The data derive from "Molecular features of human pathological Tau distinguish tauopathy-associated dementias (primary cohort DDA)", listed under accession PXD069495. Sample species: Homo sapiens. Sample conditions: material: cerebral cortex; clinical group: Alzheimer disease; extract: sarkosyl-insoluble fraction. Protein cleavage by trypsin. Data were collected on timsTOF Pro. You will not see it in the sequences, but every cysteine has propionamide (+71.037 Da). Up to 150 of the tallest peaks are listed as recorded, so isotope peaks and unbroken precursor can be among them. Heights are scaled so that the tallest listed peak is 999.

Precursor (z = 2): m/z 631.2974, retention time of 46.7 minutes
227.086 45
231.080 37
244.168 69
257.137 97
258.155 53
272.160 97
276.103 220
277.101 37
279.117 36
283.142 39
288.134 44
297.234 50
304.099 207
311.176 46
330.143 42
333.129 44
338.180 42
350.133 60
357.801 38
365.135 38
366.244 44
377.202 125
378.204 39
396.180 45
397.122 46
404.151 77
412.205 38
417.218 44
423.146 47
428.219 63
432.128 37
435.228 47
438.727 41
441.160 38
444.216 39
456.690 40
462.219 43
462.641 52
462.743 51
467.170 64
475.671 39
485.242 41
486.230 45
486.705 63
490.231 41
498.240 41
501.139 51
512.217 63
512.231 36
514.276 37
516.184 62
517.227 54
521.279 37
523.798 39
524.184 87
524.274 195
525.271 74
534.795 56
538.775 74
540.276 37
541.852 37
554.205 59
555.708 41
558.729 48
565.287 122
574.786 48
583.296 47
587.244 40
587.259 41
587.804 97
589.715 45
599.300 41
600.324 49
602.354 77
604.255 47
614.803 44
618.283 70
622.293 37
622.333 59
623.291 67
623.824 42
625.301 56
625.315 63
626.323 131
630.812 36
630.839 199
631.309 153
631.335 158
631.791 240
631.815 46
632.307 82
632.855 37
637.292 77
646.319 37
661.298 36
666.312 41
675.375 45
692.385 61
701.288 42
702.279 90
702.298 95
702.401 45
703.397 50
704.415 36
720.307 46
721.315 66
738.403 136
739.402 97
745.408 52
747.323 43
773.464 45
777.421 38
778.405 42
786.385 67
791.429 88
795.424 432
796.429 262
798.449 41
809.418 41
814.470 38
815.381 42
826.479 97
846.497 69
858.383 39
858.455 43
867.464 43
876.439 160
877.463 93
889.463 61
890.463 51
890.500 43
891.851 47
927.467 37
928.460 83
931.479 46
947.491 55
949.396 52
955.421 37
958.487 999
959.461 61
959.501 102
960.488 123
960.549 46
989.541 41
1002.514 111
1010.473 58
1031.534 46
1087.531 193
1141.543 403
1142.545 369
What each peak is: y3 377.202 | y4 524.274 | y5 625.315 | y6 738.403 | y7 795.424 | y8 958.487 | y9 1087.531 | b2 304.099 | b4 524.184 | y7-H2O 777.421 | y7-NH3 778.405 | b6-H2O 720.307 | a2 276.103 | internal GLT 272.160 | internal EYG 350.133 | y3 M+1 378.204 | y6 M+1 739.402 | y7 M+1 796.429
Best candidate: CEYGLTFTEK, probability 99%
Chemical formula: C56H84N12O19S | Monoisotopic mass: 1260.5696 Da | Mass error: +8.4 ppm | Bonds covered: 7 of 9 | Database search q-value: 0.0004 | From protein: Non-selective voltage-gated ion channel VDAC2 (VDAC2, P45880) | Taxon: Homo sapiens | Neutral mass: 1260.580 Da